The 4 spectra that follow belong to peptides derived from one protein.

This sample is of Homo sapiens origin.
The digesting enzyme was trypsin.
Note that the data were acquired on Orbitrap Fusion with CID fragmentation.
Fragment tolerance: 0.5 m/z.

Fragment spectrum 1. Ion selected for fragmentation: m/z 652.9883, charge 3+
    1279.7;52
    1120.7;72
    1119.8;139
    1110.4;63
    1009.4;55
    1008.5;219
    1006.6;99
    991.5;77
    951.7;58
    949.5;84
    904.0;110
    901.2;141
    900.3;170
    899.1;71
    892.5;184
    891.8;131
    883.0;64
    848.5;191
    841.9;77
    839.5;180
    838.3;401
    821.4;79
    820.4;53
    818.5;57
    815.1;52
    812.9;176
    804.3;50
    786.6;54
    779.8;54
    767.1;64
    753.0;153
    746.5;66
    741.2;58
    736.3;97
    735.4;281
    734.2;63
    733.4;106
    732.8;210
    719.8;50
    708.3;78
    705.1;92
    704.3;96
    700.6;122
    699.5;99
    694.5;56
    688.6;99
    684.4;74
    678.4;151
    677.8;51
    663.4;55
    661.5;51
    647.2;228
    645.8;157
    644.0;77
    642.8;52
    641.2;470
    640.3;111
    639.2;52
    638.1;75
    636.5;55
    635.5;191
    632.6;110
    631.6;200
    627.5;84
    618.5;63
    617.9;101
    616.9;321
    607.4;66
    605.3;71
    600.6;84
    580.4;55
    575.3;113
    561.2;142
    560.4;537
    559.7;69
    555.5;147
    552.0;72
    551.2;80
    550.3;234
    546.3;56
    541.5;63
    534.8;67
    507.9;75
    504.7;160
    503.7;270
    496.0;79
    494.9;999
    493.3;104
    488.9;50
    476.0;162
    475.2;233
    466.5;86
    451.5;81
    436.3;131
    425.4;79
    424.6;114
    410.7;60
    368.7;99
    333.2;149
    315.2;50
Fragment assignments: 315.2 [y3-H2O], 333.2 [y3], 436.3 [b1], 475.2 [y4-H2O], 493.3 [y4], 494.9 [b7-H2O^2+], 550.3 [y5], 551.2 [y5 13C], 555.5 [y10^2+], 560.4 [b8^2+], 631.6 [b9-H2O^2+], 640.3 [b9^2+], 647.2 [prec-H2O^3+], 678.4 [y6], 735.4 [b4], 736.3 [b4 13C], 812.9 [b12^2+], 821.4 [y7-NH3], 838.3 [y7], 839.5 [y7 13C], 848.5 [b5], 883.0 [b14-H2O^2+], 949.5 [b6], 991.5 [y9-NH3], 1006.6 [b7], 1008.5 [y9], 1009.4 [y9 13C], 1119.8 [b8], 1120.7 [b8 13C], 1279.7 [b9]
Putative peptide: [+304.2071]-MPAMLTGLC[+57.0215]QGC[+57.0215]GTR (prob. 99%)

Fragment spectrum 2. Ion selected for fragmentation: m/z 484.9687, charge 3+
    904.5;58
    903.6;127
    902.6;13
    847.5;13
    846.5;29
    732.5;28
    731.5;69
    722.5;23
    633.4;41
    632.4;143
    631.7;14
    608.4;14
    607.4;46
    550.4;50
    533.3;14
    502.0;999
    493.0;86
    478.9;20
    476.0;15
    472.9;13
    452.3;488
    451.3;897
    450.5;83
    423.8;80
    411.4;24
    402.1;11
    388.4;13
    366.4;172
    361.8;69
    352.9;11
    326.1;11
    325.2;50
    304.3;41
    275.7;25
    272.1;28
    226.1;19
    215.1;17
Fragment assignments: 275.7 [y2^2+], 304.3 [y3^2+], 361.8 [y4^2+], 366.4 [b4^2+], 411.4 [y5^2+], 423.8 [b5^2+], 451.3 [y1], 493.0 [b7-H2O^2+], 502.0 [b7^2+], 550.4 [y2], 607.4 [y3], 608.4 [y3 13C], 632.4 [b3], 633.4 [b3 13C], 722.5 [y4], 731.5 [b4], 732.5 [b4 13C], 846.5 [b5], 847.5 [b5 13C], 903.6 [b6 or y6-NH3]
Putative peptide: [+304.2071]-VEVVDGVK[+304.2071] (prob. 99%)

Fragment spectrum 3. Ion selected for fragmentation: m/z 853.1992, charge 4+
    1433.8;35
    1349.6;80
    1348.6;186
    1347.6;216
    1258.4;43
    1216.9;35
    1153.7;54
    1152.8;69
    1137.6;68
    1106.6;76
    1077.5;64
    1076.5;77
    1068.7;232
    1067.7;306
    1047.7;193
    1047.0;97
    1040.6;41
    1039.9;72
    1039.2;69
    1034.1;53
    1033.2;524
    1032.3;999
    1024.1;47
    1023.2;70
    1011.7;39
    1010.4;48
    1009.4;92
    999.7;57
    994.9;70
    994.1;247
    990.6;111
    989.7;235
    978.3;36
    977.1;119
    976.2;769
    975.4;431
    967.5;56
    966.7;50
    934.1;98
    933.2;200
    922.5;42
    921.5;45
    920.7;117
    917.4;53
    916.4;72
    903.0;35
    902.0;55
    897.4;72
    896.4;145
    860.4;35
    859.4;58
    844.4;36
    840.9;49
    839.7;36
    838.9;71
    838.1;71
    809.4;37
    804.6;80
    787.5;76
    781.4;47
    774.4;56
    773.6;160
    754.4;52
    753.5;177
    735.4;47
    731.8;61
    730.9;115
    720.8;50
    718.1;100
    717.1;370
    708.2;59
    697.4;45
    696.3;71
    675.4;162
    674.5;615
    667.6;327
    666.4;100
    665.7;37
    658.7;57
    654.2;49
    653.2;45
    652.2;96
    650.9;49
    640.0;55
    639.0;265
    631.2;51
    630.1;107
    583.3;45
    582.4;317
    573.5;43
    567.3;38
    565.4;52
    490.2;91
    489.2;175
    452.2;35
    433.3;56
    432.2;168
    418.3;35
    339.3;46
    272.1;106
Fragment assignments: 272.1 [y2], 418.3 [b1], 432.2 [y3], 433.3 [y3 13C], 489.2 [y4], 565.4 [b2], 582.4 [b9^2+], 639.0 [b10^2+], 652.2 [y5], 653.2 [y5 13C], 666.4 [b3], 667.6 [b11^2+], 674.5 [y11^2+], 717.1 [b12^2+], 730.9 [y12^2+], 753.5 [b4], 754.4 [b4 13C], 773.6 [b13^2+], 781.4 [y6], 838.1 [b14^2+], 896.4 [y7], 897.4 [y7 13C], 902.0 [b15^2+], 933.2 [y15^2+], 975.4 [b16^2+], 989.7 [y16^2+], 1009.4 [y8], 1010.4 [y8 13C], 1032.3 [b17^2+], 1039.2 [y17^2+], 1067.7 [y18^2+], 1106.6 [b8], 1347.6 [y11], 1348.6 [y11 13C]
Putative peptide: [+304.2071]-LFTSPAGQGLGVLEQFIPLQLDEYGC[+57.0215]PR (prob. 99%)

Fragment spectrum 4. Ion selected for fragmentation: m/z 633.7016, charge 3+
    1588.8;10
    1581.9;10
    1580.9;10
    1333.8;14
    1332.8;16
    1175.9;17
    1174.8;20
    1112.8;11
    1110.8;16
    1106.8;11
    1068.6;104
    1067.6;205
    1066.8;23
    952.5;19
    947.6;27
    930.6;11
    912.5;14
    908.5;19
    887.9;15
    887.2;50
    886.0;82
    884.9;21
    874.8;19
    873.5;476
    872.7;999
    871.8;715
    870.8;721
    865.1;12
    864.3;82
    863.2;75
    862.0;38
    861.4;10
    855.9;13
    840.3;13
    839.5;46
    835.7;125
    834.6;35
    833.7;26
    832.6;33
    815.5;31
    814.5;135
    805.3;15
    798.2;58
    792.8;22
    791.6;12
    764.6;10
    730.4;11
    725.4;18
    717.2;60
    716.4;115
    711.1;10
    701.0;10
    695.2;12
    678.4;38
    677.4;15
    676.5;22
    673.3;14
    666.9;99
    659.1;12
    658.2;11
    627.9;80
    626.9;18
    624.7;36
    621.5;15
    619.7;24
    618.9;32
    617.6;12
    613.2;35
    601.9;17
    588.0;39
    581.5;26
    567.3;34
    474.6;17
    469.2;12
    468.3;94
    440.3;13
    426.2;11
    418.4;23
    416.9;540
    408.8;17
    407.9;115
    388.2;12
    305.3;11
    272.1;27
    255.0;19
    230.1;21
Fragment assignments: 272.1 [y2], 407.9 [y4-H2O^2+], 416.9 [y4^2+], 468.3 [b1], 469.2 [b1 13C], 567.3 [b2], 588.0 [y8^2+], 624.7 [b3], 627.9 [prec-H2O^3+], 666.9 [y10^2+], 716.4 [y11^2+], 814.5 [b10^2+ or y4-H2O], 832.6 [y4], 839.5 [b6], 863.2 [b11^2+], 947.6 [y5], 1067.6 [b8], 1068.6 [b8 13C]
Putative peptide: [+304.2071]-YVGTGGIDQK[+304.2071]PR (prob. 99%)

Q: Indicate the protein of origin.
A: Cell surface hyaluronidase CEMIP2 (CEMIP2, Q9UHN6).

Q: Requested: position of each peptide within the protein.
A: VEVVDGVK (410-417), YVGTGGIDQKPR (847-858), MPAMLTGLCQGCGTR (1184-1198), LFTSPAGQGLGVLEQFIPLQLDEYGCPR (1337-1364).

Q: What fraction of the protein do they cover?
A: The sequence coverage is 63 of 1383 residues, equal to 5%.